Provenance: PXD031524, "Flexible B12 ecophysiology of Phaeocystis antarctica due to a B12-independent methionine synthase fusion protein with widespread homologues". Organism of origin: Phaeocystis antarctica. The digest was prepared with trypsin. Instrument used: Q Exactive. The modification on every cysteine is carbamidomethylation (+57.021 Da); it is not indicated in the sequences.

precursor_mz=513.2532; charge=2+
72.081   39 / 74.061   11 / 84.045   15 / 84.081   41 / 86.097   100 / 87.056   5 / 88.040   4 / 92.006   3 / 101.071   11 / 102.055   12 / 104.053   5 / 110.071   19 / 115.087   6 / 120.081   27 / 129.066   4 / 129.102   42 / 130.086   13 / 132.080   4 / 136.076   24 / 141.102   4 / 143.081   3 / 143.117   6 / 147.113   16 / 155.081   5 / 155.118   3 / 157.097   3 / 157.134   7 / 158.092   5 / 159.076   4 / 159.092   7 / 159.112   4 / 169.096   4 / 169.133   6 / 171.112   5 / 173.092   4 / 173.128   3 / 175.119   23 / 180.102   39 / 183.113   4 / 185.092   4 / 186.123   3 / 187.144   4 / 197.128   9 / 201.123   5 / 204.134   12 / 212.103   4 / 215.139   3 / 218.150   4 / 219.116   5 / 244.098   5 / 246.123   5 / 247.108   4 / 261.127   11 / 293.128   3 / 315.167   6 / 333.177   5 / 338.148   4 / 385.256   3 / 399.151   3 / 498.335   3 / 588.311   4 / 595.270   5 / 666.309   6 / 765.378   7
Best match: LM[Oxidation]VAFDEGK, 0.99
Molecular formula: C45H72N10O15S
Monoisotopic mass: 1024.4899 Da
Mass error: +1.9 ppm
Share of listed intensity explained: 57%
Protein match: OBG-type G domain-containing protein (PANT1444_LOCUS7482, A0A7S0HHZ6)
Position in protein: 211-219
Taxon: Phaeocystis antarctica
Residues whose order the peaks leave open: L1-M2, F5-D6
Peak labels:
ion	m/z
y1	147.11
y2	204.13
y3	333.18
y5	595.27
y6	666.31
y7	765.38
b2	261.13
y1-18	129.10
y1-17	130.09
y2-18	186.12
y3-18	315.17
b2-64	197.13
imm(V)	72.08
imm(E-18)	84.05
imm(K-17)	84.08
imm(L/I)	86.10
imm(D)	88.04
imm(E)	102.06
imm(M)	104.05
imm(F)	120.08